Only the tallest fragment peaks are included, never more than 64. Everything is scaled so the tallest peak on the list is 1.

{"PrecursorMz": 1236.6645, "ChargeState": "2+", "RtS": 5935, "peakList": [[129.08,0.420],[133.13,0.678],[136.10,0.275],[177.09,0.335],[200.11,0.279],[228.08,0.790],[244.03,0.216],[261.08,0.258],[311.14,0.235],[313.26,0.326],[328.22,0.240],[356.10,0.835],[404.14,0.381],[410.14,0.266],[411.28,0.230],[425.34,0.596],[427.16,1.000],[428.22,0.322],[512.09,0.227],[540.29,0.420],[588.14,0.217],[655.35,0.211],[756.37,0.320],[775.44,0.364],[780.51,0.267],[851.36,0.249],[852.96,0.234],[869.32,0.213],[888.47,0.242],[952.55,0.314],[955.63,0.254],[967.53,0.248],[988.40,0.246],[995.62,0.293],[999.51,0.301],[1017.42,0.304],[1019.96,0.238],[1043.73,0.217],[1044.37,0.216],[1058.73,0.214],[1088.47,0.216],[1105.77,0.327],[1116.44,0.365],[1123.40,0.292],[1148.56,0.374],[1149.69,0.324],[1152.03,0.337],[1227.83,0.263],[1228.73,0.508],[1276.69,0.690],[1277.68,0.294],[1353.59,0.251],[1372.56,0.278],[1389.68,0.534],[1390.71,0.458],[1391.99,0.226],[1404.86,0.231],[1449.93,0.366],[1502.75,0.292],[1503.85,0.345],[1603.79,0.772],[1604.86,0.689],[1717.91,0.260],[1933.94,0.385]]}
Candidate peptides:
  VQQAIDTITLLQMEIEELKEK (very strong)
Chemical formula: C108H186N26O37S
Monoisotopic mass: 2471.3193 Da
Bond coverage: 15 of 20
Residues whose order the peaks leave open: V1-Q2, E16-L18, K19-K21
Ion assignments:
- 129.08: y1-H2O+
- 200.11: a2+
- 228.08: b2+
- 328.22: a3+
- 356.10: b3+
- 404.14: y3+
- 410.14: b4-NH3+
- 427.16: b4+
- 428.22: b4+ 13C
- 540.29: b5+
- 655.35: b6+
- 756.37: b7+
- 775.44: y6+
- 851.36: b8-H2O+
- 869.32: b8+
- 888.47: y7+
- 952.55: b9-H2O+
- 999.51: y8-H2O+
- 1017.42: y8+
- 1123.40: y19++
- 1148.56: y9+
- 1149.69: y9+ 13C
- 1227.83: prec-H2O++
- 1276.69: y10+
- 1277.68: y10+ 13C
- 1372.56: y11-NH3+
- 1389.68: y11+
- 1390.71: y11+ 13C
- 1502.75: y12+
- 1603.79: y13+
- 1604.86: y13+ 13C

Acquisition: Cleaved with trypsin. Which instrument and fragmentation? Orbitrap Fusion and HCD. Fragments were measured at unit resolution, so match them within 0.5 m/z.